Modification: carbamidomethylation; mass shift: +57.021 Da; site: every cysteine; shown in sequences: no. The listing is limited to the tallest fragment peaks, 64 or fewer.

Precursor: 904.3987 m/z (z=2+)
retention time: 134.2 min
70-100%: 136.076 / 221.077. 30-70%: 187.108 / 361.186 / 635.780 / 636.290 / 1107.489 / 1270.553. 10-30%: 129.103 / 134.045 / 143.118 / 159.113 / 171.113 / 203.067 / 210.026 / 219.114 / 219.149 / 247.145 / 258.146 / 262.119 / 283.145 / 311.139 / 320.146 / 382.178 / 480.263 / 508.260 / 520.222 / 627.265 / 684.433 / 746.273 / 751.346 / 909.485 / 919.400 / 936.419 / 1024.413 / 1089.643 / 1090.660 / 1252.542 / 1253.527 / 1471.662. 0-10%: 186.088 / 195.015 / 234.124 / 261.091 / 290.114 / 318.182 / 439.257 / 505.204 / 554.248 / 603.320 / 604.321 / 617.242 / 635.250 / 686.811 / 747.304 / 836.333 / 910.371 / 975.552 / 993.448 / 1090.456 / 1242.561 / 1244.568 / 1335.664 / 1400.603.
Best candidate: VFNFQDGQGNYFAVSD
Reliability: almost certain
Not ruled out: none found
Modifications: none
Theoretical neutral mass: 1806.7849 Da
Precursor mass error: -1.2 ppm
Matched intensity: 66%
Backbone bonds with an ion: 11 of 15
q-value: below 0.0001
Order not fixed by the main ion series: V1-F2, Q5-D6, G7-Q8, F12-A13
Peaks accounted for: {"y_2": 221.077, "immonium Y": 136.076, "b_11": 1270.553, "b_10": 1107.489, "b_3": 361.186, "internal-VS": 187.108, "a_2": 219.149, "b_11-NH3": 1253.527, "internal-FA": 219.114, "internal-FN": 262.119, "b_2": 247.145, "y_3": 320.146, "b_4": 508.260, "b_6": 751.346, "internal-AV-CO": 143.118, "b_8": 936.419, "y_1": 134.045, "internal-AV": 171.113, "b_8-NH3": 919.400, "internal-AVS": 258.146, "a_4": 480.263, "internal-YFA": 382.178, "b_11-H2O": 1252.542, "internal-VS-CO": 159.113, "internal-YF-CO": 283.145, "internal-YF": 311.139, "y_2-H2O": 203.067, "internal-FAV": 318.182, "internal-FN-CO": 234.124, "b_10-NH3": 1090.456, "b_9": 993.448, "b_12-NH3": 1400.603, "internal-GQ": 186.088, "a_11": 1242.561, "internal-NFQD": 505.204}

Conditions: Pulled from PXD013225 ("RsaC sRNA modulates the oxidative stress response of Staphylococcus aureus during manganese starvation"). The sample analysed here came from Staphylococcus aureus. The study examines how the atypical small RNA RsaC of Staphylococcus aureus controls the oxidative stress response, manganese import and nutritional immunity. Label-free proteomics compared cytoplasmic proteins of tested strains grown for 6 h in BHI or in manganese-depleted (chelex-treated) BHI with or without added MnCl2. Conditions of this sample: material: cytoplasmic proteins; method: label-free nanoLC-MS/MS. Cleaved with trypsin.